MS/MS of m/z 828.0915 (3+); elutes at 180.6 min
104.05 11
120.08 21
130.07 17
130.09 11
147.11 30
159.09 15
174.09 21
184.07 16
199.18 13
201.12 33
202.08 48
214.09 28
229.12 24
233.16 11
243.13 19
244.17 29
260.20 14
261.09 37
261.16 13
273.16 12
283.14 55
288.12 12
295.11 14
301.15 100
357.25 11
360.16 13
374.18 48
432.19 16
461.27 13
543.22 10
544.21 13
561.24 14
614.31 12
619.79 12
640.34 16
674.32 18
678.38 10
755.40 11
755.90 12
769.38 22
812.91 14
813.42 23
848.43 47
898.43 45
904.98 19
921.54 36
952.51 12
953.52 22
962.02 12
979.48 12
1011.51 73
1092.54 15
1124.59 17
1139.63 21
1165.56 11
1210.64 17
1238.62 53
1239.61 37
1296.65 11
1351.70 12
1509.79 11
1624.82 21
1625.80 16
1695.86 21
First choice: NSVMELIAN[+0.9840]GTLNILEEENHIK (99%)
Elemental formula: C106H176N28O38S; Theoretical neutral mass: 2481.2421 Da; Precursor mass error: +4.3 ppm; Matched intensity: 64%; From protein: Exportin-5 (XPO5, Q9HAV4); Location: 92-113; Species: Homo sapiens
Peak labels: [(104.05, "imm. M"), (130.09, "y1-17"), (147.11, "y1"), (174.09, "a2"), (184.07, "b2-18"), (202.08, "b2"), (243.13, "internal EL"), (260.20, "y2"), (261.09, "internal ME"), (273.16, "a3"), (283.14, "b3-18"), (301.15, "b3"), (360.16, "internal VME"), (374.18, "internal MEL"), (432.19, "b4"), (543.22, "b5-18"), (544.21, "b5-17"), (561.24, "b5"), (640.34, "y5"), (674.32, "b6"), (755.40, "y13^2+"), (755.90, "y13^2+ 13C"), (769.38, "y6"), (812.91, "y14^2+"), (848.43, "y15^2+"), (898.43, "y7"), (904.98, "y16^2+"), (952.51, "y17-18^2+"), (1011.51, "y8"), (1124.59, "y9"), (1238.62, "y10"), (1351.70, "y11"), (1509.79, "y13"), (1624.82, "y14"), (1695.86, "y15")]

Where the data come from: The sample comes from Homo sapiens. The digest was prepared with trypsin. The fragments were produced by HCD.